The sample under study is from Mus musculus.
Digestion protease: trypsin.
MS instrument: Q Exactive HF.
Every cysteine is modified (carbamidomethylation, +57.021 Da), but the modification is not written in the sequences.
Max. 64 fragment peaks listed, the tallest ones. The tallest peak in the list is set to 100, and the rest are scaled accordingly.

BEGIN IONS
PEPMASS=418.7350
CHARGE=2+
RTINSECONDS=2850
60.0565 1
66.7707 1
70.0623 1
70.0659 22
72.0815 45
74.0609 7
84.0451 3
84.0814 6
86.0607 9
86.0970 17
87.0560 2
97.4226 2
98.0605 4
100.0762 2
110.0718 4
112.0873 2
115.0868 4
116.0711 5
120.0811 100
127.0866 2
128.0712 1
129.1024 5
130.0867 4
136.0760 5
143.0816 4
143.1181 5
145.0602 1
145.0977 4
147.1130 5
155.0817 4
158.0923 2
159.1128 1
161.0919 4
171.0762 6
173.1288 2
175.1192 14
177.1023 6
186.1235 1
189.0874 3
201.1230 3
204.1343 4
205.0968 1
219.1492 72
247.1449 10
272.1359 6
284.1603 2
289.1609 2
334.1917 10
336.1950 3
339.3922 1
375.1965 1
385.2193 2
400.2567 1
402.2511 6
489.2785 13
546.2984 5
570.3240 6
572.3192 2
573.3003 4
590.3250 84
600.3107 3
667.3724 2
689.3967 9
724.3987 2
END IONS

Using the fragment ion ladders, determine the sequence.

For the precursor at m/z 418.7350 in charge state 2+, the neutral mass is 835.455 Da.

Reading the y ions from the C-terminus, with water plus a proton (19.018) as the start:
y1 175.1192: +156.1014 = R
y2 289.1609: +114.0417 = N
y3 402.2511: +113.0902 = L/I
y4 489.2785: +87.0274 = S
y5 590.3250: +101.0465 = T
y6 689.3967: +99.0717 = V
MH+ - last y ion: 147.07 = F

Answer: the peptide is FVTSINR, with calculated mass 835.455 Da. The steps do not tell L from I, so the letters chosen there are not shown by the ladders.

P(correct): 99%
Peak assignments: 72.0815 imm(V); 74.0609 imm(T); 86.0970 imm(L/I); 87.0560 imm(N); 112.0873 imm(R-NH3); 120.0811 imm(F); 158.0923 y1-NH3; 161.0919 int TS-CO; 171.0762 int TS-H2O; 173.1288 int VT-CO; 175.1192 y1; 189.0874 int TS; 201.1230 int VT; 219.1492 a2; 247.1449 b2; 272.1359 y2-NH3; 289.1609 y2; 336.1950 y6-H2O++; 385.2193 y3-NH3; 402.2511 y3; 489.2785 y4; 572.3192 y5-H2O; 573.3003 y5-NH3; 590.3250 y5; 689.3967 y6